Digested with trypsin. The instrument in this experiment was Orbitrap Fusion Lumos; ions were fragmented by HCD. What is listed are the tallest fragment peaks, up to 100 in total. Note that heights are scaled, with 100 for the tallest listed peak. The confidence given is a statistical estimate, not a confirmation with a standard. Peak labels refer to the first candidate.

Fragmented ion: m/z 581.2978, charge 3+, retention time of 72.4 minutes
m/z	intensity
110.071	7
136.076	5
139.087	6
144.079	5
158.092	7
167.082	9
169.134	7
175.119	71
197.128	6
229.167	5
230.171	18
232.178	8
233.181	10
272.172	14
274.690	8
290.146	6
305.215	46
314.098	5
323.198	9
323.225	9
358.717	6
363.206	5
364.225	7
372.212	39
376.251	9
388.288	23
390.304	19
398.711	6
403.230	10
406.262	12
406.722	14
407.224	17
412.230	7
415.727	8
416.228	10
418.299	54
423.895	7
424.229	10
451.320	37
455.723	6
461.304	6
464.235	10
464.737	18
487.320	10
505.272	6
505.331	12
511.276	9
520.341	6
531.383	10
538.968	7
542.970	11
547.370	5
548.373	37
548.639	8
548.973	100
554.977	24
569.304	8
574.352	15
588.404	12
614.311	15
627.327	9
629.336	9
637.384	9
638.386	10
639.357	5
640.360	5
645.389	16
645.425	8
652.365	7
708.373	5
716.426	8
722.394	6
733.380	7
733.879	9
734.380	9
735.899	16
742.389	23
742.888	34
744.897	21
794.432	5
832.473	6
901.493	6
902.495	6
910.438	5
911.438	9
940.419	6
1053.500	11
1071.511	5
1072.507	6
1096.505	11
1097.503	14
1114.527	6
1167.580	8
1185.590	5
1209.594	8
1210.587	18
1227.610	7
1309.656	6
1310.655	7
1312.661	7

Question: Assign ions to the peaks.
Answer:
y1 +R 175.12
y2 +D 290.15
y3 +L 403.23
y6++ +PSR 372.21
b1 +[TMTpro]-I 418.30
b2 +I 531.38
b3 +G 588.40
b5 +ED 832.47
y1-NH3 158.09
y5-NH3 629.34
y6-H2O++ 363.21
y7-H3PO4++ 406.72
y8-H3PO4++ 464.24
b6-H3PO4 901.49
a1 390.30
prec-H3PO4+++ 548.64
internal PSRLD 569.30
intact tag 305.22
b6-H3PO4 13C 902.50

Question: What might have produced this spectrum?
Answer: [TMTpro]-IIGEDS[Phospho]PSRLDR (98%)

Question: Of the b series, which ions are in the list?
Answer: b1, b2, b3 and b5.

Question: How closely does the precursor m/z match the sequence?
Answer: Taking 581.2983 as the calculated m/z, the error equals -0.9 ppm.